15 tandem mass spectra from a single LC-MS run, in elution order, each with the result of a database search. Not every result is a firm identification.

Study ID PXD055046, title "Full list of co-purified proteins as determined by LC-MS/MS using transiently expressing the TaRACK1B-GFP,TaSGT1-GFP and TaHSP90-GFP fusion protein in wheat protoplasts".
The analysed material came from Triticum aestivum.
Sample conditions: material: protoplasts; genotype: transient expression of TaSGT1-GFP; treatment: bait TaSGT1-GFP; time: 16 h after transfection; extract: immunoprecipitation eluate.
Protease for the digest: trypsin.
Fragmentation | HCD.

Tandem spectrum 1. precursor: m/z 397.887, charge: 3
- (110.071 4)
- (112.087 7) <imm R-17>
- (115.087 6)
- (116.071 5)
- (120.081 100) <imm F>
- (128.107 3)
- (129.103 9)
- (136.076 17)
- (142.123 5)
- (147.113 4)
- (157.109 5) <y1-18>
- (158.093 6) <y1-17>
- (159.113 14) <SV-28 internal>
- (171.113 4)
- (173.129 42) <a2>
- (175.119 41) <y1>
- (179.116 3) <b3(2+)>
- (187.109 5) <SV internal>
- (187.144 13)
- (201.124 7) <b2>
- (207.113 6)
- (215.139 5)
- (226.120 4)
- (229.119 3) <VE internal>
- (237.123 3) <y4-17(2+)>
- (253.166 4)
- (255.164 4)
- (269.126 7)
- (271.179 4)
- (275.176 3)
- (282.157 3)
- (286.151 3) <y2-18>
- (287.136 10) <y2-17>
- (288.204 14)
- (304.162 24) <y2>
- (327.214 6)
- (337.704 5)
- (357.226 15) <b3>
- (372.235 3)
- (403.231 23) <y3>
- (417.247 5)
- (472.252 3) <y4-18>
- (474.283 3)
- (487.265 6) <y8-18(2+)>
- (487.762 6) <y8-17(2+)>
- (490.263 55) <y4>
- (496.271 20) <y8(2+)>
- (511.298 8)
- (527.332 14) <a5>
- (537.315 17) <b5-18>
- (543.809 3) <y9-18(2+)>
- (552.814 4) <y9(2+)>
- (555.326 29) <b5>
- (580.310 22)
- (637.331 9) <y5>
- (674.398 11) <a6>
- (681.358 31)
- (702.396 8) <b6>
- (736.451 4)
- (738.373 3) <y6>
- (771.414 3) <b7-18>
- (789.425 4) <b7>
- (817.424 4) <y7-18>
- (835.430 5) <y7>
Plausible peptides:
1) SIRPTFSVER (prob. 99%)
Chemical formula: C52H86N16O16; Calculated mass: 1190.6408 Da; Precursor neutral mass: 1190.639 Da

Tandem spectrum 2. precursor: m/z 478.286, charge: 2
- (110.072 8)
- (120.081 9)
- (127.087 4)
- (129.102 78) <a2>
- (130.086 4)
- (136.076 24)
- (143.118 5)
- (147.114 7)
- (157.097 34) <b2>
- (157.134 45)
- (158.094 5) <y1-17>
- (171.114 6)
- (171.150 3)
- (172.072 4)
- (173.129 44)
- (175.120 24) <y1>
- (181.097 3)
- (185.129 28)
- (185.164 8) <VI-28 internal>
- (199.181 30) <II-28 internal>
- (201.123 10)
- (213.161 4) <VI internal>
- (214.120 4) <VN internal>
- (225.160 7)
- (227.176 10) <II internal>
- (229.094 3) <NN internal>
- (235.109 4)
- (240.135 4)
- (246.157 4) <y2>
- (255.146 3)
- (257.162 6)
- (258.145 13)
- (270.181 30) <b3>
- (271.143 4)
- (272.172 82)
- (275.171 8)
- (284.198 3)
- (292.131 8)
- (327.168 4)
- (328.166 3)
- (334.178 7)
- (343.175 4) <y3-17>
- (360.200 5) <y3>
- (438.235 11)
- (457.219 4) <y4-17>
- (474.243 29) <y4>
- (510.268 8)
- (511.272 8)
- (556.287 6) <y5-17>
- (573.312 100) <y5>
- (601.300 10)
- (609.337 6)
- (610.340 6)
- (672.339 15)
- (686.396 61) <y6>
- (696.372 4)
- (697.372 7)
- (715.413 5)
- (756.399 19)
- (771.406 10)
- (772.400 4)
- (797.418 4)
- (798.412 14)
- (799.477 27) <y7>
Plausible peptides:
1) GVIIVNNAR (prob. 50%)
2) GVLIVNNAR (prob. 50%)
These differ only by I and L, which have the same mass.
Precursor neutral mass: 954.557 Da
Probable second peptide in the scan: ALVAYYQK, charge 2, m/z 478.26; its peaks: 147.114 y1 | 185.129 b2 | 275.171 y2 | 284.198 b3 | 438.235 y3 | 601.300 y4 | 672.339 y5 | 771.406 y6

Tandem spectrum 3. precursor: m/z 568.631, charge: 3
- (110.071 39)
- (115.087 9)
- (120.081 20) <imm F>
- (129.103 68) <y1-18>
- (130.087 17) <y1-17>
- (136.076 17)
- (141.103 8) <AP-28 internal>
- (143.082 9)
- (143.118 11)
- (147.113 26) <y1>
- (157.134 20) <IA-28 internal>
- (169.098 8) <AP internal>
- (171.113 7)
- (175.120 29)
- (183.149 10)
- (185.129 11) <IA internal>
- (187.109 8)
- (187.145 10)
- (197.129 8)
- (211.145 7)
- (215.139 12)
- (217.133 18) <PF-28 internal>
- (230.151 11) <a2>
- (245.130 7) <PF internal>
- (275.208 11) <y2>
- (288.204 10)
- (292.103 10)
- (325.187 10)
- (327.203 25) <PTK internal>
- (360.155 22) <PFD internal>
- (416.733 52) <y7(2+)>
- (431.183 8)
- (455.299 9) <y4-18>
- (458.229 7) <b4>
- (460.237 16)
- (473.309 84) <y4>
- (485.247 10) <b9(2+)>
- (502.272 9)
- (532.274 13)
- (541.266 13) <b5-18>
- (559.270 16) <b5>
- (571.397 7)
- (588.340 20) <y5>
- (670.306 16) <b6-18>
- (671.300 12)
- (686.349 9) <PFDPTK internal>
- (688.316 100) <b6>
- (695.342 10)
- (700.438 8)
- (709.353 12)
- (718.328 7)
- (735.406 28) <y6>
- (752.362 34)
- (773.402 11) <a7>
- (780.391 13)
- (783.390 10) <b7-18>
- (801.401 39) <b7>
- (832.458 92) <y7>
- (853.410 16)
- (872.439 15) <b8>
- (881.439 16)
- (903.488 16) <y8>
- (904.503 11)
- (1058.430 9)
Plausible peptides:
1) KEEATEIAPFDPTKK (prob. 99%)
Chemical formula: C76H122N18O26; Calculated mass: 1702.8778 Da; Precursor neutral mass: 1702.871 Da

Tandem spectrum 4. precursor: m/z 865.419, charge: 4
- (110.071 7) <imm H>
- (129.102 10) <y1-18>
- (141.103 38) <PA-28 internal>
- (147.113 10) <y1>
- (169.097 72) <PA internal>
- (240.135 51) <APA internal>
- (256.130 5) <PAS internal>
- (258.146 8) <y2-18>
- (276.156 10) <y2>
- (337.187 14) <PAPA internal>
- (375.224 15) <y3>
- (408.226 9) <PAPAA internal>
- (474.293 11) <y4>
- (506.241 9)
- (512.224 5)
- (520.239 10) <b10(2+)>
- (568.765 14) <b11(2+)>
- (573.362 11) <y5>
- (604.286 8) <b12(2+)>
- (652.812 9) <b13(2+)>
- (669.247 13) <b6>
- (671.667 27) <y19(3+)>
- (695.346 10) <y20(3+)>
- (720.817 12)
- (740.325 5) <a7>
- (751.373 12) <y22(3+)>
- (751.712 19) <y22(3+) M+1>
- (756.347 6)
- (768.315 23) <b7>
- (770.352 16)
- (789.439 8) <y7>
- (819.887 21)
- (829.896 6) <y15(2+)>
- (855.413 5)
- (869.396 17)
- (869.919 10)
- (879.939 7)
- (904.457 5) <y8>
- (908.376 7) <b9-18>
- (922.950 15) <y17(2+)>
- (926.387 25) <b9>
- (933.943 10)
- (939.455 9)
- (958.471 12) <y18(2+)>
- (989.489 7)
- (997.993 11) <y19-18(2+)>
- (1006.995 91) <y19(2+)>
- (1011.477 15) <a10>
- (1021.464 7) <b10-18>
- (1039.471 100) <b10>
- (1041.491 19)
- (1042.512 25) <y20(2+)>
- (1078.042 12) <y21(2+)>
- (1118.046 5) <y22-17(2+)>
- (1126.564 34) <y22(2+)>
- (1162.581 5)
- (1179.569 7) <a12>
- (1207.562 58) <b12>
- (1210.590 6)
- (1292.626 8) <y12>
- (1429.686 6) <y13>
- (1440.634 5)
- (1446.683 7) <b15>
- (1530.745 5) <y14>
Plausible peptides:
1) DTEGEHVTGLPAPAAPASVQTHGGHHDTDVVVEK (prob. 99%)
Chemical formula: C147H228N44O53; Calculated mass: 3457.6498 Da; Precursor neutral mass: 3457.647 Da

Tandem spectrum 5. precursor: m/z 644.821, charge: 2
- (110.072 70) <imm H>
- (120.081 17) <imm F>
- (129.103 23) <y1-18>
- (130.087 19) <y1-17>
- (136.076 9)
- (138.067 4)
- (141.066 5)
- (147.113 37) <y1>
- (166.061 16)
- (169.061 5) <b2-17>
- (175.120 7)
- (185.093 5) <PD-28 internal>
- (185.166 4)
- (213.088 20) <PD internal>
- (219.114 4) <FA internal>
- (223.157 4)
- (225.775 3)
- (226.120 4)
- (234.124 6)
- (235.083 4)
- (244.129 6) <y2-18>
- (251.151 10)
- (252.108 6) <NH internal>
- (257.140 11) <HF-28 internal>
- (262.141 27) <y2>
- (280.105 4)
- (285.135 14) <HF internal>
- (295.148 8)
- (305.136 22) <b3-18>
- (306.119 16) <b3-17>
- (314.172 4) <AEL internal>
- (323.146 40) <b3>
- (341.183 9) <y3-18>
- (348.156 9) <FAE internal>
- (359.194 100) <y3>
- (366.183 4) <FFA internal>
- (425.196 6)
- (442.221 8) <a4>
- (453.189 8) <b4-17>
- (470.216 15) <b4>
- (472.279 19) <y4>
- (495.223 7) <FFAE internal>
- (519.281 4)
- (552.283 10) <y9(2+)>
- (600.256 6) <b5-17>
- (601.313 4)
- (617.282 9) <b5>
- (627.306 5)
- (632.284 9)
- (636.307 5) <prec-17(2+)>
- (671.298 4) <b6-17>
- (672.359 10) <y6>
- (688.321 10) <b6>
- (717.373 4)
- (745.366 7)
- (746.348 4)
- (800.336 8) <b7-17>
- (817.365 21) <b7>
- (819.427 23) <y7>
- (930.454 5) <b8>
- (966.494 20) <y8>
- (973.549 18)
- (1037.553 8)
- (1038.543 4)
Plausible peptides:
1) ANHFFAELPDK (prob. 99%)
Chemical formula: C60H85N15O17; Calculated mass: 1287.6248 Da; Precursor neutral mass: 1287.627 Da

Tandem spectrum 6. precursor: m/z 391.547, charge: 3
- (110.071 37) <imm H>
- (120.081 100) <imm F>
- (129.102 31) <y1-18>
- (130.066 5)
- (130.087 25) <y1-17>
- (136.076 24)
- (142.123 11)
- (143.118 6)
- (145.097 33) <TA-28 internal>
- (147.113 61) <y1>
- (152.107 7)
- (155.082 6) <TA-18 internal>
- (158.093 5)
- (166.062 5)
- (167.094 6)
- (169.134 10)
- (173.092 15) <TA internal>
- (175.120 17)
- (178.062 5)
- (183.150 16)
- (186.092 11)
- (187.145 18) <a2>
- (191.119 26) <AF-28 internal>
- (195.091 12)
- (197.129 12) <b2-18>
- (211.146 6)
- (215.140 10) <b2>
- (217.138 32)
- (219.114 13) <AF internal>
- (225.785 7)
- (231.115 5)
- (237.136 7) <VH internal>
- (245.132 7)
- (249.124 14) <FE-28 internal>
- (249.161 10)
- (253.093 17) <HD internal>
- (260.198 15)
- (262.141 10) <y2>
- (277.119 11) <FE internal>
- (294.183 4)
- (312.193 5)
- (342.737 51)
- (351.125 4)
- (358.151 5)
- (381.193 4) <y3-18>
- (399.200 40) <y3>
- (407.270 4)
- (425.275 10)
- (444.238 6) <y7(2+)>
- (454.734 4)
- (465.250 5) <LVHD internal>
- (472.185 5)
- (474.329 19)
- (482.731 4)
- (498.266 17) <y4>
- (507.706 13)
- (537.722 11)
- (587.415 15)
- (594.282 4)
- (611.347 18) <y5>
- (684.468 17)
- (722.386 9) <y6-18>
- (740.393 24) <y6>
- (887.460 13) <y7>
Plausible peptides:
1) LTAFELVHDK (prob. 99%)
Chemical formula: C54H85N13O16; Calculated mass: 1171.6237 Da; Precursor neutral mass: 1171.619 Da

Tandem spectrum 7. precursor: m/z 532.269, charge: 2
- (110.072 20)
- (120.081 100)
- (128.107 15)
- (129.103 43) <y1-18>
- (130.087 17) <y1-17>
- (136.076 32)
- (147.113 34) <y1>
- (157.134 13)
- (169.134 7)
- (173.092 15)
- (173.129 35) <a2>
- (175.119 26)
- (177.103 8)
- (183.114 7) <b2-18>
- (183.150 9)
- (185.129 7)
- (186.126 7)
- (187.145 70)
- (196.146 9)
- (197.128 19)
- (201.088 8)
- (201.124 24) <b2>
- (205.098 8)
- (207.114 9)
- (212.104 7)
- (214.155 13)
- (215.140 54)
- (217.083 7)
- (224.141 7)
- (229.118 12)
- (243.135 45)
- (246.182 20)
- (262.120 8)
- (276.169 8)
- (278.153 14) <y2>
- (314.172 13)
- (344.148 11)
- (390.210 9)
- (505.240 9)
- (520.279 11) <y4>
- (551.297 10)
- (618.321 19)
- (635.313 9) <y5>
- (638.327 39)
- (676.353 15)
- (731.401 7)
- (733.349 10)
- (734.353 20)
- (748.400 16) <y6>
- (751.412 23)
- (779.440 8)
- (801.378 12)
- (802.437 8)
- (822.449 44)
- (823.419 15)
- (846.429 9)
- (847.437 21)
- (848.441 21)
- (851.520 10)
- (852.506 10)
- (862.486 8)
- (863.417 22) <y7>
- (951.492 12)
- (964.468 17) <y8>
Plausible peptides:
1) VTDLDLEMK (prob. 99%)
Chemical formula: C45H78N10O17S; Calculated mass: 1062.5267 Da; Precursor neutral mass: 1062.523 Da
Probable second peptide in the scan: TLLDIDNTR, charge 2, m/z 530.78; its peaks: 175.119 y1 | 215.140 b2 | 276.169 y2 | 390.210 y3 | 505.240 y4 | 618.321 y5 | 733.349 y6 | 846.429 y7

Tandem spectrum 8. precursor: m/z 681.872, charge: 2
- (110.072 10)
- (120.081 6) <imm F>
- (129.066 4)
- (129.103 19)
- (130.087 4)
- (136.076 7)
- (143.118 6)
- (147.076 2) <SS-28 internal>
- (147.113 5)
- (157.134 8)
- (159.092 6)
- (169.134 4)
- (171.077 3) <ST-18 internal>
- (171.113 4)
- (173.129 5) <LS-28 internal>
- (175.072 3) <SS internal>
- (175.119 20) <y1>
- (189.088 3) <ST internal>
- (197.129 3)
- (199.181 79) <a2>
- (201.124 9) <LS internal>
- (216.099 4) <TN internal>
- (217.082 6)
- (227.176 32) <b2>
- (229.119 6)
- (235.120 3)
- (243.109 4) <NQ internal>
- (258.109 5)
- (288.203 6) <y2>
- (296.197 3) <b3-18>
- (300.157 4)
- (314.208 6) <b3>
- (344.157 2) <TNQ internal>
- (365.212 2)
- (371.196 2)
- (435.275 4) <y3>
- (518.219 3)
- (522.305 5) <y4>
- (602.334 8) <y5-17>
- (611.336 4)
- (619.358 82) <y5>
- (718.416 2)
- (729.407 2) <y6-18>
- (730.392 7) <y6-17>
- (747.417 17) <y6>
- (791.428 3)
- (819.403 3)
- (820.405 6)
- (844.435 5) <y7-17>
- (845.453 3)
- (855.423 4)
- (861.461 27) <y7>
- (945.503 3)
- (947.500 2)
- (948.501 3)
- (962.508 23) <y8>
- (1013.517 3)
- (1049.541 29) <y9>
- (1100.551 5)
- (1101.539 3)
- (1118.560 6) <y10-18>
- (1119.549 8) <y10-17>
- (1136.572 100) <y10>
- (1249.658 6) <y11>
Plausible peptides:
1) LLSSTNQPSFLR (prob. 99%)
Chemical formula: C60H99N17O19; Calculated mass: 1361.7303 Da; Species: Triticum aestivum; Precursor neutral mass: 1361.729 Da

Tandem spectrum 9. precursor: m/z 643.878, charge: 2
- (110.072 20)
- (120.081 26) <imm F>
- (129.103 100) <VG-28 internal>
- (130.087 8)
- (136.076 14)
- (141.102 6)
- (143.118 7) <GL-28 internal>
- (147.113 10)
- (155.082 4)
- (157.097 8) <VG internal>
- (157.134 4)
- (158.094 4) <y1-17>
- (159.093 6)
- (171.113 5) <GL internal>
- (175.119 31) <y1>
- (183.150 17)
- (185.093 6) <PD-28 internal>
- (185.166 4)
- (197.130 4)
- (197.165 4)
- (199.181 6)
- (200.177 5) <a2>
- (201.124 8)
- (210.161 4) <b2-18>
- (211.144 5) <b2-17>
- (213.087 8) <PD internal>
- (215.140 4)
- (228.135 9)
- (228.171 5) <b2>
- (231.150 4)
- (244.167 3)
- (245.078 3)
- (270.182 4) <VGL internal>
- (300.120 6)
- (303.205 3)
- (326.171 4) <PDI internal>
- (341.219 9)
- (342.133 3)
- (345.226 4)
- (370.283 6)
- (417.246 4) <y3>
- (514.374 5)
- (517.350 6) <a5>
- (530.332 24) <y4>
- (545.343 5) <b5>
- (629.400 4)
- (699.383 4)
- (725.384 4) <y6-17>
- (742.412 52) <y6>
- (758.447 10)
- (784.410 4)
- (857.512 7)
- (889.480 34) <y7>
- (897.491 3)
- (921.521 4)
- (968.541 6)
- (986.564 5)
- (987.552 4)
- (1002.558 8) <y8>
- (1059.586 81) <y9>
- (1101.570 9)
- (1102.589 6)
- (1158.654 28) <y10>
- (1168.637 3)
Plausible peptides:
1) KVGLFPDILER (prob. 99%)
Chemical formula: C60H99N15O16; Calculated mass: 1285.7394 Da; Precursor neutral mass: 1285.741 Da

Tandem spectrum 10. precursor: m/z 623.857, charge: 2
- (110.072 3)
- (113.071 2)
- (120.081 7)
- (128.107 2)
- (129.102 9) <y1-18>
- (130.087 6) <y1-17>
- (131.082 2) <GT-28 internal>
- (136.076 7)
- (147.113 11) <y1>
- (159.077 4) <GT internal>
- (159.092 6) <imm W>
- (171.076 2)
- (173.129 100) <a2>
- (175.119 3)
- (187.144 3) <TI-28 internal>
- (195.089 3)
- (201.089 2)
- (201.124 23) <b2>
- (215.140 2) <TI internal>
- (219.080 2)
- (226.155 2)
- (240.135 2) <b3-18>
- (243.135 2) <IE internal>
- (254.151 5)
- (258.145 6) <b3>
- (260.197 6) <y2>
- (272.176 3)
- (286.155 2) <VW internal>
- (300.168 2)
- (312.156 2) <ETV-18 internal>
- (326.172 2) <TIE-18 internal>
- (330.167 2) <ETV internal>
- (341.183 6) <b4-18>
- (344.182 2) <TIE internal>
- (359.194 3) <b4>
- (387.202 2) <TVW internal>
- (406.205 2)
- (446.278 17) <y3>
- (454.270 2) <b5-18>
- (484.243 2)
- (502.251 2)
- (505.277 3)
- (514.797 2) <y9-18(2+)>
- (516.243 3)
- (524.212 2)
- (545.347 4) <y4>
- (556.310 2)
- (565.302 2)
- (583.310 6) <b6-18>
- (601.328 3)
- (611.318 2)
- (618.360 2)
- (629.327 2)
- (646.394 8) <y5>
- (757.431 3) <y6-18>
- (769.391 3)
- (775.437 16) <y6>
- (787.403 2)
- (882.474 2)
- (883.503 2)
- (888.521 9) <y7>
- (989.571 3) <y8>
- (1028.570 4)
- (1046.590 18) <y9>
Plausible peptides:
1) SLGTIETVWLK (prob. 99%)
Chemical formula: C58H95N13O17; Calculated mass: 1245.6969 Da; Precursor neutral mass: 1245.699 Da

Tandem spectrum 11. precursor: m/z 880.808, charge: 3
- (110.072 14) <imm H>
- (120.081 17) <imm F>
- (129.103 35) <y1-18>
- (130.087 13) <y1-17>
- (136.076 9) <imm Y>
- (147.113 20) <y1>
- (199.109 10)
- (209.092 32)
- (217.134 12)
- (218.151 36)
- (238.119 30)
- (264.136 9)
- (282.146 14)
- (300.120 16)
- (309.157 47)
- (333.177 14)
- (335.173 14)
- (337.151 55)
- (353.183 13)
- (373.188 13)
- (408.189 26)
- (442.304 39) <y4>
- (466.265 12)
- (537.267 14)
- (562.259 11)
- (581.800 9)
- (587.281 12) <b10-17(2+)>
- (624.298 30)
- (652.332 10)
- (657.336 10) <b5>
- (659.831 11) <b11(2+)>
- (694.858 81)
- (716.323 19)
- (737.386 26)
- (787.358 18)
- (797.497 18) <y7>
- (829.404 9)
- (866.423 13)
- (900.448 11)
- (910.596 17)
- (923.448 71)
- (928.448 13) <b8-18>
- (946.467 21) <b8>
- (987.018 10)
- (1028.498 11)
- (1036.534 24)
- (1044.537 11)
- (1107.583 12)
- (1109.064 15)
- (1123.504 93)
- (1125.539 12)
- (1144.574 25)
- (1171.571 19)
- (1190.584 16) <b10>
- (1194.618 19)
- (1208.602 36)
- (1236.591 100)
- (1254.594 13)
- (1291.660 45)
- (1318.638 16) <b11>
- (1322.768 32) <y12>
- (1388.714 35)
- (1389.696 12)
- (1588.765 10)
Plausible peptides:
1) KYDLHSTTPFQPSDILNLQPVVK (prob. 90%)
Chemical formula: C121H190N30O36; Calculated mass: 2639.3959 Da; Precursor neutral mass: 2639.402 Da
Probable second peptide in the scan: EPGAAEDSIRDLPPSAIGELSGFDAK, charge 3, m/z 881.44; its peaks: 218.151 y2 | 333.177 y3 | 537.267 y5 | 624.298 y6 | 737.386 y7 | 866.423 y8 | 923.448 y9 | 1036.534 y10 | 1254.594 b12 | 1291.660 y13 | 1388.714 y14

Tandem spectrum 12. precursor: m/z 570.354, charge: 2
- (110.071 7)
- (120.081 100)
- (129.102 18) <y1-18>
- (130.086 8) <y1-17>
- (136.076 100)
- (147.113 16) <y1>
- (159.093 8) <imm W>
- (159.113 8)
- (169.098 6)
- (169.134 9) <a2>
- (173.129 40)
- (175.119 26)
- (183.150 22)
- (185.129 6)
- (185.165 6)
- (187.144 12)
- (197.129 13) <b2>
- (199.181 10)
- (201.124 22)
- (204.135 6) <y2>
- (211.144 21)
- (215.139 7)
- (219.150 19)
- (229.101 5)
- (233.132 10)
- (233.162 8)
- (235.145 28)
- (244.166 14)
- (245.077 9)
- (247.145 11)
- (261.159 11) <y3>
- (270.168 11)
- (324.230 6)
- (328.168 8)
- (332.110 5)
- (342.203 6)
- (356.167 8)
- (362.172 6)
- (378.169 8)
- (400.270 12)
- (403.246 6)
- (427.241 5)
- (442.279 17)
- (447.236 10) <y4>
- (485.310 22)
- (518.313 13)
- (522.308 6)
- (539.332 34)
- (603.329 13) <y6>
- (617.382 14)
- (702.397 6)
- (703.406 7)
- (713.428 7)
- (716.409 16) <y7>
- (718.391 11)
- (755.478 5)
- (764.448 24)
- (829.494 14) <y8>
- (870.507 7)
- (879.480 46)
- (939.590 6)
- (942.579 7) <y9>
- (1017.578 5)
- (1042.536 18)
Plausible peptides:
1) VPLILGVWGGK picked at isotope +1 (prob. 90%)
Chemical formula: C56H91N13O12; Calculated mass: 1137.6910 Da; Precursor neutral mass: 1138.693 Da (M+1 peak)
Probable second peptide in the scan: VYDFVVMLR, charge 2, m/z 571.31; its peaks: 175.119 y1 | 378.169 b3 | 518.313 y4 | 617.382 y5 | 764.448 y6 | 879.480 y7 | 1042.536 y8

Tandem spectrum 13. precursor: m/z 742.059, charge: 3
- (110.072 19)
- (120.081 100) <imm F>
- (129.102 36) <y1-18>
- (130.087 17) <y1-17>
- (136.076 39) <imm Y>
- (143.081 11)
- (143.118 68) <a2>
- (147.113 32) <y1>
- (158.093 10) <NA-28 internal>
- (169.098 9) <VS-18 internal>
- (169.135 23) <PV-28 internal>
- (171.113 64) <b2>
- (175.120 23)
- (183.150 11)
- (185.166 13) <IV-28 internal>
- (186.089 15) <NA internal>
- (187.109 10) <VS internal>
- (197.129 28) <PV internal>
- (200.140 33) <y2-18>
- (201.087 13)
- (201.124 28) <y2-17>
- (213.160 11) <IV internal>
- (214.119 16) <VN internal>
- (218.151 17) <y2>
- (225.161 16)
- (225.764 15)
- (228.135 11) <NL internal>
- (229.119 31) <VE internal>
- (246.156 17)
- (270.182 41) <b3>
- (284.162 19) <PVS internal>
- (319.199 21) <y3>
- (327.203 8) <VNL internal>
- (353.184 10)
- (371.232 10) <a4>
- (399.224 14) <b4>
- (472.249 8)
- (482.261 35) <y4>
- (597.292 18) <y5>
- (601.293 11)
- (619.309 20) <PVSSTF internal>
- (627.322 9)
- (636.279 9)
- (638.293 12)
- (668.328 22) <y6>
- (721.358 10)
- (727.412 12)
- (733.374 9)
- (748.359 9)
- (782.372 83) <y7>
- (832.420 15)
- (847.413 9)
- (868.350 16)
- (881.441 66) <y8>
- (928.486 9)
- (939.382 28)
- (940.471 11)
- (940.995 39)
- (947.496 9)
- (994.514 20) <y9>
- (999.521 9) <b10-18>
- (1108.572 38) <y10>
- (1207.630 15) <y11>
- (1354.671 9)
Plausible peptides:
1) GIVEPVSSTFVNLVNADYTAK (prob. 90%)
Chemical formula: C100H158N24O33; Calculated mass: 2223.1423 Da; Precursor neutral mass: 2223.155 Da

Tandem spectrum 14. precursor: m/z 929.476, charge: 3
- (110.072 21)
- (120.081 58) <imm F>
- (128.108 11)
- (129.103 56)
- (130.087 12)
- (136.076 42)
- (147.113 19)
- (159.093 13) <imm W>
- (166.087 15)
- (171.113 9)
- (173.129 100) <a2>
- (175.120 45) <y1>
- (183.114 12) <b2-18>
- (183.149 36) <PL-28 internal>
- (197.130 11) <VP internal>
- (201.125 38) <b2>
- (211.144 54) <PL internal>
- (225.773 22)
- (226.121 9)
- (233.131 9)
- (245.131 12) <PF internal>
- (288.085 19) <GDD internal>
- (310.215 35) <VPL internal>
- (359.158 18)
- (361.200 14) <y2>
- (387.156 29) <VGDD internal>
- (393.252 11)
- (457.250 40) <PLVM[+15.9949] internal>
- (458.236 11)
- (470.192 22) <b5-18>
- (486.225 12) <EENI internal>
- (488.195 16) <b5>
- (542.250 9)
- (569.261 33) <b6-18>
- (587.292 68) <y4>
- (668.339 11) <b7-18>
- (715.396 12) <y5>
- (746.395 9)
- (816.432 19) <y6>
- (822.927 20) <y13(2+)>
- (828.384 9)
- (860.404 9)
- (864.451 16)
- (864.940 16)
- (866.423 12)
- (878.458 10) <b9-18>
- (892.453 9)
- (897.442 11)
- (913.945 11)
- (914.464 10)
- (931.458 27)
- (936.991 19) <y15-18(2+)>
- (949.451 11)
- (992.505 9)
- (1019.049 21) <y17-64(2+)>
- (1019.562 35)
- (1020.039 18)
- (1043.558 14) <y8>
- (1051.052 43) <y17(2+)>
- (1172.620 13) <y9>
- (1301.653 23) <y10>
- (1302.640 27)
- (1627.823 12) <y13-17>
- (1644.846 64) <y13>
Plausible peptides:
1) TVGDDVVPLVM[+15.9949]PFVEENITKPEWR (prob. 99%)
Chemical formula: C126H196N30O39S; Calculated mass: 2785.3997 Da; Precursor neutral mass: 2785.406 Da

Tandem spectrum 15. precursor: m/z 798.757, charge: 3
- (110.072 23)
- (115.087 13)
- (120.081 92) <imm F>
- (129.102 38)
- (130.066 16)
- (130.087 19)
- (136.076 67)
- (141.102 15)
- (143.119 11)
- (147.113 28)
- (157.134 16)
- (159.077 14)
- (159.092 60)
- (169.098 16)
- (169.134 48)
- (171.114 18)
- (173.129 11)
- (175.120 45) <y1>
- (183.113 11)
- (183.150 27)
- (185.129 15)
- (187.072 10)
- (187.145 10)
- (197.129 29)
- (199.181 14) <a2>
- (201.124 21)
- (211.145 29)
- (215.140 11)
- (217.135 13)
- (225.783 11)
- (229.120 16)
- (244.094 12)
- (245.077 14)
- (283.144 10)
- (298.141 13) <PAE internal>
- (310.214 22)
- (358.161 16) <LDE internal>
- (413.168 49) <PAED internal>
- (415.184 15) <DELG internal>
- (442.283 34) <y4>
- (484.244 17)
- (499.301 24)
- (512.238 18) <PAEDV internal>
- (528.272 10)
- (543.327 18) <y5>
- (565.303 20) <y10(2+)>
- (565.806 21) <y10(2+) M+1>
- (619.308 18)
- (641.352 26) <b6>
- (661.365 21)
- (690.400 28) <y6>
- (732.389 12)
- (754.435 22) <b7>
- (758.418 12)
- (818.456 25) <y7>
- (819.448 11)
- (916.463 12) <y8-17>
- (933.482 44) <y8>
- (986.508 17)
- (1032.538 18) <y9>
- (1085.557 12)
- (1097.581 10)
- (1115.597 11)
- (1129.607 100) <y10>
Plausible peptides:
1) LLDELGIPAEDVPVDQFTPLGR (prob. 90%)
Chemical formula: C108H172N26O35; Calculated mass: 2393.2478 Da; Precursor neutral mass: 2393.249 Da